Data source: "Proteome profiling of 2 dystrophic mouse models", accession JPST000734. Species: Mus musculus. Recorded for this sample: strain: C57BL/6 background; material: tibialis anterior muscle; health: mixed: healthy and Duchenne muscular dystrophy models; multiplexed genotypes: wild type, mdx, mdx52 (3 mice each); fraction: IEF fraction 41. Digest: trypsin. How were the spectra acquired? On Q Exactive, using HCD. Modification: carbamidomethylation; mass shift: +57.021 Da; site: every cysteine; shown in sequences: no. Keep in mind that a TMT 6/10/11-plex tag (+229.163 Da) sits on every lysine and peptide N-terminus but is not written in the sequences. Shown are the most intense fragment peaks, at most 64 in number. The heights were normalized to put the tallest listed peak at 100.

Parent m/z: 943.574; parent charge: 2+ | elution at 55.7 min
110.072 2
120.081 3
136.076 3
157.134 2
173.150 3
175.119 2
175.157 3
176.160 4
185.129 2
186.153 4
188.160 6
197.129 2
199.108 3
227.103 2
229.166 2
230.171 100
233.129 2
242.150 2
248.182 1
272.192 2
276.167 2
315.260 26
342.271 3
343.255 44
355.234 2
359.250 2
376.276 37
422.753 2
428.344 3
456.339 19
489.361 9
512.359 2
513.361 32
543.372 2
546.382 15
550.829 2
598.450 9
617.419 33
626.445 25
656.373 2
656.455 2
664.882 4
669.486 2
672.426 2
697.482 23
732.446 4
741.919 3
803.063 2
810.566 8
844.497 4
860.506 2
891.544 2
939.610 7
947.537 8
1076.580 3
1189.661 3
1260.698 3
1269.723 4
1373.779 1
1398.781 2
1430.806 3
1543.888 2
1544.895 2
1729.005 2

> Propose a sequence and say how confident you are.
ILGLAIESQDAGIK [very high, 99%]

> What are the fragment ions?
internal LA-CO 157.134, internal LA 185.129, cleaved tag 230.171, internal GLA 242.150, a1 315.260, b1 343.255, internal LGLA 355.234, y1-NH3 359.250, y1 376.276, a2 428.344, b2 456.339, y2 489.361, b3 513.361, y3 546.382, a4 598.450, y4 617.419, b4 626.445, a5 669.486, b5 697.482, y5 732.446, b6 810.566, y6 860.506, b7 939.610, y7 947.537, y8 1076.580, y9 1189.661, y10 1260.698, b10 1269.723, y11 1373.779, y12 1430.806, y13 1543.888, y13 iso1 1544.895

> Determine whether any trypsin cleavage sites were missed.
None were missed.

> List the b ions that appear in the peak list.
b1, b2, b3, b4, b5, b6, b7 and b10.

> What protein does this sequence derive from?
Synaptosomal-associated protein 23 (Snap23, O09044), residues 27 to 40.